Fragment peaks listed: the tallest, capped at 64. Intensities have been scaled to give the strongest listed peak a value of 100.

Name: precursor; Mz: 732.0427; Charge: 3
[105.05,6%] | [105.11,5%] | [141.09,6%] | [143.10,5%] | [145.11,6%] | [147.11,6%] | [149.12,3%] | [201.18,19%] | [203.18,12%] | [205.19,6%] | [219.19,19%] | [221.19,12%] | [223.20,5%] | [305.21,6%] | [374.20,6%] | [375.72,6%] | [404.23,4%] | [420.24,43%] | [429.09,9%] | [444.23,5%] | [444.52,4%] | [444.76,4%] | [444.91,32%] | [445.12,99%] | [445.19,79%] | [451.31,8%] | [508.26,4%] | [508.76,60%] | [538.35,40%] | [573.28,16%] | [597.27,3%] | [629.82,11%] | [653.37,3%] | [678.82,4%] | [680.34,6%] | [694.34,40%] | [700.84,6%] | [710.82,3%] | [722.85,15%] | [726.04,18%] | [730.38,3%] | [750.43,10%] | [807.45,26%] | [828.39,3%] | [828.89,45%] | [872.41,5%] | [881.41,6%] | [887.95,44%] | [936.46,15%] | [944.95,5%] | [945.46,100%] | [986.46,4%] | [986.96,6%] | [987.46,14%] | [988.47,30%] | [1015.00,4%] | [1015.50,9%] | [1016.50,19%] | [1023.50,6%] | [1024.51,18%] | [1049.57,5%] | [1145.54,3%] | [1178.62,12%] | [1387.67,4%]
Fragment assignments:
305.21 → cleaved tag
374.20 → b5^2+
375.72 → y4^2+
404.23 → y5^2+
420.24 → b1
451.31 → y1
508.76 → b8^2+
538.35 → y2
573.28 → b9^2+
629.82 → b10^2+
653.37 → y3
694.34 → b11^2+
722.85 → b12^2+
726.04 → precursor-H2O^3+
730.38 → b5-NH3
750.43 → y4
807.45 → y5
828.89 → b14^2+
872.41 → b15^2+
887.95 → y15^2+
1016.50 → b8
1049.57 → y7
1145.54 → b9
1178.62 → y8
1387.67 → b11
First choice: (+304.21)-DGGGRGPDELEGPDSK(+304.21)
Estimated confidence: 0.99
Mods: an iTRAQ 8-plex tag on the N-terminus and an iTRAQ 8-plex tag on K16
Chemical formula: C77[13C]14H148N26[15N]2O34
Calculated mass: 2193.1123 Da
Explained intensity: 43%
Source protein: Protein PRRC2A (Prrc2a, Q6MG48)
Position in protein: 209-224
Neutral mass: 2193.106 Da
Residues whose order the peaks leave open: G2-R5, G6-D8

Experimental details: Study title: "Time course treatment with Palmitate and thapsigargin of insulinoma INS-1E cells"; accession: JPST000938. Species sampled: Rattus rattus. Conditions of this sample: material: INS-1E insulinoma cells; strain: INS-1E. The enzyme used for digestion was trypsin. Precursors were fragmented using HCD; instrument: LTQ Orbitrap Velos.